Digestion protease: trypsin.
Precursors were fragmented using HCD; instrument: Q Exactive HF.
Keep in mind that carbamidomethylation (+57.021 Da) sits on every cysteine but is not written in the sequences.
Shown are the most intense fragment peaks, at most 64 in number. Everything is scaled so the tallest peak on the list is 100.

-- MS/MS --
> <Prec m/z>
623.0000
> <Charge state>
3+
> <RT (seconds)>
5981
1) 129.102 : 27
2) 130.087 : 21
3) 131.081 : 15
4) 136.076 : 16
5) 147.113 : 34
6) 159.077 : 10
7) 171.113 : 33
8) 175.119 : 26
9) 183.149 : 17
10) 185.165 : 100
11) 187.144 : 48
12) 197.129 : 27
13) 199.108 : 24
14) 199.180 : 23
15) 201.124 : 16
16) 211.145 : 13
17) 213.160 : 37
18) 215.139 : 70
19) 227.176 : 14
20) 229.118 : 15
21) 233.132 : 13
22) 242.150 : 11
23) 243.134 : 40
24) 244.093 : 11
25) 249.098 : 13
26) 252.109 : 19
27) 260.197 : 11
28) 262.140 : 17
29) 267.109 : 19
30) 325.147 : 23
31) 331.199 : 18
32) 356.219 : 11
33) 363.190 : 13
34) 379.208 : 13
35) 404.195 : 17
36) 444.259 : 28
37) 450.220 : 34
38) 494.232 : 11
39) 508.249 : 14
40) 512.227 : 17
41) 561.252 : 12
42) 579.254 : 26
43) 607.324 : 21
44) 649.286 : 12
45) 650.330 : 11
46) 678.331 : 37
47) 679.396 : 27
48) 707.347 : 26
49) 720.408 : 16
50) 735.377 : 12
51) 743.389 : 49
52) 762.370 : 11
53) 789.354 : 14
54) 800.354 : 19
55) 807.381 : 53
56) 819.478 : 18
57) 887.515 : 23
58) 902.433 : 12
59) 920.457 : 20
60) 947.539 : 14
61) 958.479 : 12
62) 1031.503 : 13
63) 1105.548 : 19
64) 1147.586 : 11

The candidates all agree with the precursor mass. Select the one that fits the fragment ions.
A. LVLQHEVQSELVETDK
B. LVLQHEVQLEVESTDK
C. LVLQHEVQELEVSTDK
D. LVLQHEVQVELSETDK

The answer is LVLQHEVQLEVESTDK, option B.

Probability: 0.99
Marked peaks: y1+ at 147.113, y2+ at 262.140, y3+ at 363.190, y4+ at 450.220, y5+ at 579.254, y6+ at 678.331, y7+ at 807.381, y7++ at 404.195, y8+ at 920.457, y10+ at 1147.586, y12++ at 707.347, b2+ at 213.160, b6+ at 720.408, b7+ at 819.478, b8+ at 947.539, y1-H2O+ at 129.102, y1-NH3+ at 130.087, y5-H2O+ at 561.252, y7-H2O+ at 789.354, y8-H2O+ at 902.433, y9-NH3+ at 1031.503, y13-H2O++ at 762.370, a2+ at 185.165, internal LQH at 379.208, internal LQHE at 508.249
Another precursor seems to contribute: HNPYHLFEDETPIVR (3+), giving y1+ at 175.119, b2+ at 252.109, b4+ at 512.227, b5+ at 649.286, y8+ at 958.479, y9+ at 1105.548